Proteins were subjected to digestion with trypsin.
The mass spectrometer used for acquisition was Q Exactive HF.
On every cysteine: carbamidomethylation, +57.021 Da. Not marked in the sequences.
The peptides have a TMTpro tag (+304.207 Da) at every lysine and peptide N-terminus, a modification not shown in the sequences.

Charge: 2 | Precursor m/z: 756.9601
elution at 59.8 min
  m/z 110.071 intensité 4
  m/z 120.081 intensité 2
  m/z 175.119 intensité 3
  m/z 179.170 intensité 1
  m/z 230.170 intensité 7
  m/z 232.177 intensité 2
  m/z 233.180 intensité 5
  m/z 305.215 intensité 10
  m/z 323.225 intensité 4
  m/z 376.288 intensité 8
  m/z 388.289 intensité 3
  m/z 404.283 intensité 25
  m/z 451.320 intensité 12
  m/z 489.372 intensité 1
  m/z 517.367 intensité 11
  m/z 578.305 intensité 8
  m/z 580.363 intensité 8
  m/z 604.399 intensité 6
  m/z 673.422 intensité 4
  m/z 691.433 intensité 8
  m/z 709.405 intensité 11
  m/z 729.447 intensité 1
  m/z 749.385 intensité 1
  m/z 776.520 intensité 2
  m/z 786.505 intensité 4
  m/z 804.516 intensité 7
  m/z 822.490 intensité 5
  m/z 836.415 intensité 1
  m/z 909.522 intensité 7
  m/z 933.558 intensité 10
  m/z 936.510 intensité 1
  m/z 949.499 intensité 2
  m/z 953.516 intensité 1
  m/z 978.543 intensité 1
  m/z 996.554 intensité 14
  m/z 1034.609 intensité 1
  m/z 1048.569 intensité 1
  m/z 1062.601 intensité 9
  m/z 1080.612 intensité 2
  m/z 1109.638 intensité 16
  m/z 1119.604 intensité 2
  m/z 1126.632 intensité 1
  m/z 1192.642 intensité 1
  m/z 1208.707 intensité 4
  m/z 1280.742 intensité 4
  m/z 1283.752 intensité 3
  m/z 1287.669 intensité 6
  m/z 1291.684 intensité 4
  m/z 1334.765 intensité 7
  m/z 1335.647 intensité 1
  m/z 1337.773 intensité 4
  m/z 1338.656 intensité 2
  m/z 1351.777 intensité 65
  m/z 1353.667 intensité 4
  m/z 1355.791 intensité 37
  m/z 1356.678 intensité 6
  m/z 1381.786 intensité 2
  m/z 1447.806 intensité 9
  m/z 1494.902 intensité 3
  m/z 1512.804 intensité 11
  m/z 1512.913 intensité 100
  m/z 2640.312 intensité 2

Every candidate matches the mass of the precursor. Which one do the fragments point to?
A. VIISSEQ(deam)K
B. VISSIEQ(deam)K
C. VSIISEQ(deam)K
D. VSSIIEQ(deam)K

The answer is B. b and y ions matched in the spectrum: 10 for A, 14 for B, 10 for C and 10 for D.

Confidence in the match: probable, 95%
Explained peaks:
- intact tag, 305.215
- a1, 376.288
- b1, 404.283
- y1, 451.320
- a2, 489.372
- b2, 517.367
- y2, 580.363
- b3, 604.399
- b4-H2O, 673.422
- b4, 691.433
- y3, 709.405
- a5, 776.520
- b5-H2O, 786.505
- b5, 804.516
- y4, 822.490
- y5, 909.522
- b6, 933.558
- y6-H2O, 978.543
- y6, 996.554
- a7, 1034.609
- b7, 1062.601
- y7, 1109.638
- precursor, 1512.913